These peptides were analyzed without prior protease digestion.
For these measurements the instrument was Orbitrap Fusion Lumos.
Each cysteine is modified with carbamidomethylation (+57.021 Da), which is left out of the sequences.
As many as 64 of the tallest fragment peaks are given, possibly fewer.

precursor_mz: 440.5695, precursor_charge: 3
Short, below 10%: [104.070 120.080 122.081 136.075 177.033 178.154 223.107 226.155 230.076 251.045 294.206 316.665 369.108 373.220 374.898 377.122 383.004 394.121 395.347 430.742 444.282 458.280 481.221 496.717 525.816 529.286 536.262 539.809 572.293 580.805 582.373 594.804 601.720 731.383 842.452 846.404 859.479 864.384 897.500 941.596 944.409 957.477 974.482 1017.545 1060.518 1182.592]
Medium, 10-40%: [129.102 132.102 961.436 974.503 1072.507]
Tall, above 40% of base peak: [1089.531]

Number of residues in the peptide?
It contains 11 residues.

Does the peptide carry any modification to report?
No modifications to list.

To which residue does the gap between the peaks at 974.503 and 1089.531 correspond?
The gap is 115.028, which matches aspartate (D), residue mass 115.027.

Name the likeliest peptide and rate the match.
* KPRLSYNDDVL - confident

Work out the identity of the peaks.
132.102 = y1 | 226.155 = b2 | 582.373 = b5 | 373.220 = b6^2 | 859.479 = b7 | 974.503 = b8 | 1089.531 = b9 | 594.804 = b10^2 | 842.452 = b7-NH3 | 957.477 = b8-NH3 | 1072.507 = b9-NH3 | 536.262 = b9-H2O^2 | 230.076 = int ND | 731.383 = int PRLSYN | 136.075 = immonium Y

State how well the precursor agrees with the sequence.
The m/z should be 440.5700 in theory, so the error is -1.1 ppm.

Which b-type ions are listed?
b2, b5, b6, b7, b8, b9 and b10.

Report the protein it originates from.
E3 ubiquitin-protein ligase ZNRF1 (ZNRF1, Q8ND25), residues 167 to 177.